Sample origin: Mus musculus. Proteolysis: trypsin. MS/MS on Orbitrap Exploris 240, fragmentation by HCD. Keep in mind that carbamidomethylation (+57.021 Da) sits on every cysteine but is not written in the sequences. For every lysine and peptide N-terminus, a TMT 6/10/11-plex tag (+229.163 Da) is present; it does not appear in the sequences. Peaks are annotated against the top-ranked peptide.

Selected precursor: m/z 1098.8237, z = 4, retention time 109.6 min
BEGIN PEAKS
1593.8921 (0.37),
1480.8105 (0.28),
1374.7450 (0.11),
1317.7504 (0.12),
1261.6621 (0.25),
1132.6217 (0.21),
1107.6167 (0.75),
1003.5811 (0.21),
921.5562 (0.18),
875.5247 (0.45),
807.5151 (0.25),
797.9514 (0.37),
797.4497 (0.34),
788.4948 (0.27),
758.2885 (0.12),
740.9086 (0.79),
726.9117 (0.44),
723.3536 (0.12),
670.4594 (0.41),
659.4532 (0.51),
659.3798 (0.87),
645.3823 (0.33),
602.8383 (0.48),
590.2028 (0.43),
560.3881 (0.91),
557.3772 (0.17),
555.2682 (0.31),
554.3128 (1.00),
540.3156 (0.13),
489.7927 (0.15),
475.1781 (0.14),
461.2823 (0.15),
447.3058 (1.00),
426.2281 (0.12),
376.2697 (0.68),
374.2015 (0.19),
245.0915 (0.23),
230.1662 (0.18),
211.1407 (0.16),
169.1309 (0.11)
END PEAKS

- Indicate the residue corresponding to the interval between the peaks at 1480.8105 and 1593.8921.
  A difference of 113.0816 is observed; it matches leucine or isoleucine (L/I), residue mass 113.0841.

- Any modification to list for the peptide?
  Yes, as follows: oxidation on M21.

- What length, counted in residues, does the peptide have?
  A total of 35 residues.

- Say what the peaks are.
  376.2697  y1
447.3058  y2
560.3881  y3
659.4532  y4
788.4948  y5
875.5247  y6
1003.5811  y7
1132.6217  y8
1261.6621  y9
1374.7450  y10
557.3772  b3
670.4594  b4
807.5151  b5
921.5562  b6
461.2823  b6^2
489.7927  b7^2
1107.6167  b8
554.3128  b8^2
602.8383  b9^2
1317.7504  b10
659.3798  b10^2
1480.8105  b11
740.9086  b11^2
1593.8921  b12
797.4497  b12^2
211.1407  int PL
245.0915  int PM[Oxidation]
374.2015  int PLY
426.2281  int PVTQ
475.1781  int PM[Oxidation]TE
555.2682  int PVTQE
590.2028  int PM[Oxidation]TED
230.1662  cleaved tag
797.9514  b12^2 13C

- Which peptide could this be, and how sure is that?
  LTLLHNGEPLYIPVTQEPAPM[Oxidation]TEDLLEEQSEVLAK - near certain

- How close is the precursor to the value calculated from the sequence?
  From the calculated m/z, 1098.8380, an error of -13.0 ppm follows.

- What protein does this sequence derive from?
  Rab3 GTPase-activating protein catalytic subunit (Rab3gap1, Q80UJ7), residues 626 to 660.